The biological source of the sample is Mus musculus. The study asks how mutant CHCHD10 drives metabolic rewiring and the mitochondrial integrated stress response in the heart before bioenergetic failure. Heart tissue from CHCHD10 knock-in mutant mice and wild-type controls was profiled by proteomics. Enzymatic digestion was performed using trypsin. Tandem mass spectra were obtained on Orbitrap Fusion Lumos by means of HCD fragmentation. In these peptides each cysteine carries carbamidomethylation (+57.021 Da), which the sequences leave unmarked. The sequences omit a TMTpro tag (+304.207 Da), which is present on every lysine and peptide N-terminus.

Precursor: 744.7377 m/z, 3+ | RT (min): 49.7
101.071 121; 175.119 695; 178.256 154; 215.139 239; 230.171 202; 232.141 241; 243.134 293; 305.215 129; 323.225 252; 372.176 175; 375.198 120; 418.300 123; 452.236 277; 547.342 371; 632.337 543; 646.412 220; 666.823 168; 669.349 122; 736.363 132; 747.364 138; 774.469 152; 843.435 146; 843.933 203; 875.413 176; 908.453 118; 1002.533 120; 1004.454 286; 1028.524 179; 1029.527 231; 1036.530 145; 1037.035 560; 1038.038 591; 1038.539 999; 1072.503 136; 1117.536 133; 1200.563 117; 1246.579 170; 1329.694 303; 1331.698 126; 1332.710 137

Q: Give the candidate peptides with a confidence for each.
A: LEVQQLQADRDSLQER
Chance of being right: 0.99

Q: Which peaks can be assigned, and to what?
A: 101.071 = Q immonium; 175.119 = y1; 305.215 = tag ion; 418.300 = b1; 452.236 = y7++; 547.342 = b2; 632.337 = y5; 646.412 = b3; 747.364 = y6; 774.469 = b4; 843.435 = y14++; 843.933 = y14++ 13C; 1072.503 = y9-NH3; 1200.563 = y10-NH3